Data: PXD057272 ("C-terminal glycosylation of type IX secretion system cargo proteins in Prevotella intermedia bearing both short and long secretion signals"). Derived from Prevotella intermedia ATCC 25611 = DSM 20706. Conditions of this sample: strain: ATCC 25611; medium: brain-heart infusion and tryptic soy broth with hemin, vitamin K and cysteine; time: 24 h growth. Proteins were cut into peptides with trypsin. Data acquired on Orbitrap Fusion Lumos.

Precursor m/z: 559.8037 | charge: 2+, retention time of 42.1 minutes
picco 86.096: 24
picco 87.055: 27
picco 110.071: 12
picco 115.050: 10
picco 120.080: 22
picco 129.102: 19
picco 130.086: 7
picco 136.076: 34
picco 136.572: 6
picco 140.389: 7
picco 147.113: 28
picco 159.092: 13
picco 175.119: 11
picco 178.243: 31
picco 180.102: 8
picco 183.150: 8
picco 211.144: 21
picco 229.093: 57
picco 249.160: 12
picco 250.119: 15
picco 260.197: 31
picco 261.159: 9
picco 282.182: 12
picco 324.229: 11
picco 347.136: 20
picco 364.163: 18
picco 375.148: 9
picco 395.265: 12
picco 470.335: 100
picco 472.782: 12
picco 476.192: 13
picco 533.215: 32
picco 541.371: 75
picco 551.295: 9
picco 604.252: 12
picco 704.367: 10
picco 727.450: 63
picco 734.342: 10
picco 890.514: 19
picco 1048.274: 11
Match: GGNYWAPLLK
Certainty: high
PTMs: none; Chemical formula: C54H79N13O13; Calculated mass: 1117.5920 Da; Matched intensity: 68%; Bonds covered: 7 of 9; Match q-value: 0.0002; Observed mass: 1117.593 Da; Order taken from the database: P7-L8
Fragment ions:
picco 86.096: 24 immonium L/I
picco 87.055: 27 a2
picco 110.071: 12 ?
picco 115.050: 10 b2
picco 120.080: 22 ?
picco 129.102: 19 y1-H2O
picco 130.086: 7 y1-NH3
picco 136.076: 34 immonium Y
picco 136.572: 6 ?
picco 140.389: 7 ?
picco 147.113: 28 y1
picco 159.092: 13 immonium W
picco 175.119: 11 ?
picco 178.243: 31 ?
picco 180.102: 8 ?
picco 183.150: 8 int(PL-CO)
picco 211.144: 21 int(PL)
picco 229.093: 57 b3
picco 249.160: 12 ?
picco 250.119: 15 ?
picco 260.197: 31 y2
picco 261.159: 9 ?
picco 282.182: 12 int(APL)
picco 324.229: 11 int(PLL)
picco 347.136: 20 ?
picco 364.163: 18 ?
picco 375.148: 9 ?
picco 395.265: 12 int(APLL)
picco 470.335: 100 y4
picco 472.782: 12 ?
picco 476.192: 13 ?
picco 533.215: 32 ?
picco 541.371: 75 y5
picco 551.295: 9 parent-NH3++
picco 604.252: 12 ?
picco 704.367: 10 ?
picco 727.450: 63 y6
picco 734.342: 10 ?
picco 890.514: 19 y7
picco 1048.274: 11 ?